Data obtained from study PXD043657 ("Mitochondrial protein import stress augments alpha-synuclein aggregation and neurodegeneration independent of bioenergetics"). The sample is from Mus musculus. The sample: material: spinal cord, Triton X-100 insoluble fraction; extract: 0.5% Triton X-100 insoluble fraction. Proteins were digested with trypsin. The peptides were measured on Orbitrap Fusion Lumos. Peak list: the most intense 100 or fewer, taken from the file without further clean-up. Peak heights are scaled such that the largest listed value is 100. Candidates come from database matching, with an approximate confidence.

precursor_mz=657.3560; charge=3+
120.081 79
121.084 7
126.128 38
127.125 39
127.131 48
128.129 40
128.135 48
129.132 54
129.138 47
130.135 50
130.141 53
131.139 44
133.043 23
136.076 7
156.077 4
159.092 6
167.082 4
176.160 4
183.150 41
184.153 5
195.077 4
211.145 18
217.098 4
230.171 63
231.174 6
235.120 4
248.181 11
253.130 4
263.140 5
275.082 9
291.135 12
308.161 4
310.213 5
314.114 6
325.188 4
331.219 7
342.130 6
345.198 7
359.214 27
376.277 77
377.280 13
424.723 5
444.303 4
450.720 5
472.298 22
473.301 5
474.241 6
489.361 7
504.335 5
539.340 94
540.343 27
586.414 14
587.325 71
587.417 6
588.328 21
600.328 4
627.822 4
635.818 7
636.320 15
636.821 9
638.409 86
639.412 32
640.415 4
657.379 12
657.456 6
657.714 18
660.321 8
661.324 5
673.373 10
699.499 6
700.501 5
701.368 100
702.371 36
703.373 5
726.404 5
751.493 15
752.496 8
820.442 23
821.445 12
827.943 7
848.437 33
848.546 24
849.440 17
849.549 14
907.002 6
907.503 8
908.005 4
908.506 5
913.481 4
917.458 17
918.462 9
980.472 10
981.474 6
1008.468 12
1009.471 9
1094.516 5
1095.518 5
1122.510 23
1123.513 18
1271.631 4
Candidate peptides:
1. (+229.16)-ELDNFC(+57.02)NPIVYK(+229.16) - 99%
Modifications: a TMT 6/10/11-plex tag on the N-terminus, carbamidomethylation on C6 and a TMT 6/10/11-plex tag on K12
Monoisotopic mass: 1969.0385 Da
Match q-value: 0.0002
From protein: Heat shock 70 kDa protein 4L (Hspa4l, P48722)
Position in protein: 777-788
Species: Mus musculus
Precursor neutral mass: 1969.046 Da
Ion assignments:
mz,ion
701.368,b4
539.340,y2
638.409,y3
120.081,Imm-F
376.277,y1
587.325,b3
230.171,intact tag
129.132,reporter
130.141,reporter
130.135,reporter
127.131,reporter
128.135,reporter
129.138,reporter
131.139,reporter
183.150,internal PI-CO
128.129,reporter
127.125,reporter
126.128,reporter
702.371,b4 M+1
848.437,b5
639.412,y3 M+1
540.343,y2 M+1
359.214,b1
848.546,y5
820.442,a5
1122.510,b7
133.043,Imm-C(cam)
472.298,b2
588.328,b3 M+1
211.145,internal PI
1123.513,b7 M+1
849.440,b5 M+1
751.493,y4
849.549,y5 M+1
377.280,y1 M+1
1008.468,b6
821.445,a5 M+1
673.373,a4
980.472,a6
275.082,internal C(+57.02)N
1009.471,b6 M+1
752.496,y4 M+1
136.076,Imm-Y
331.219,a1
121.084,Imm-F M+1
981.474,a6 M+1
231.174,intact tag M+1
1094.516,a7
184.153,internal PI-CO M+1
703.373,b4 M+2
473.301,b2 M+1
310.213,internal PIV
1095.518,a7 M+1
263.140,internal VY
444.303,a2
640.415,y3 M+2
325.188,internal NPI